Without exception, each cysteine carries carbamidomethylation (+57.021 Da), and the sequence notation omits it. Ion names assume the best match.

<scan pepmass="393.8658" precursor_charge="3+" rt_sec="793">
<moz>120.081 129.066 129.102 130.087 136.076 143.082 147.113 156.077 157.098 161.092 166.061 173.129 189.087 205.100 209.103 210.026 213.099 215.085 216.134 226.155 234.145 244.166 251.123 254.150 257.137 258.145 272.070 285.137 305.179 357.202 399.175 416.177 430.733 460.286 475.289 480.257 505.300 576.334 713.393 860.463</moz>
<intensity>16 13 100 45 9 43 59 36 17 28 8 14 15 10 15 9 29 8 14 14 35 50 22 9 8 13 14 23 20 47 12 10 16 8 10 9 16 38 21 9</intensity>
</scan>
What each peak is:
m/z 147.113: y(1)
m/z 234.145: y(2)
m/z 305.179: y(3)
m/z 505.300: y(5)
m/z 576.334: y(6)
m/z 713.393: y(7)
m/z 357.202: y(7)++
m/z 860.463: y(8)
m/z 430.733: y(8)++
m/z 189.087: b(2)
m/z 129.102: y(1)-H2O
m/z 130.087: y(1)-NH3
m/z 216.134: y(2)-H2O
m/z 161.092: a(2)
m/z 209.103: int. HA
m/z 257.137: int. FH-CO
m/z 258.145: int. VAS
m/z 285.137: int. FH
m/z 416.177: int. MFH
m/z 120.081: Imm-F
Candidate peptides:
  STMFHATVASK - 99%
Formula: C51H82N14O16S
Intensity explained: 61%
Backbone bonds with an ion: 8 of 10
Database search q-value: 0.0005
Species: Homo sapiens
Neutral mass: 1178.576 Da
Residues the ladder does not order: S1-T2, T7-V8

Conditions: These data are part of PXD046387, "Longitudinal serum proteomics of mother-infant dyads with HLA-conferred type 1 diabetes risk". The sample is from Homo sapiens. Sample conditions: material: cord blood serum; clinical group: HLA-conferred type 1 diabetes risk; time: birth. Proteins were proteolysed with trypsin. Setup: Q Exactive HF, HCD.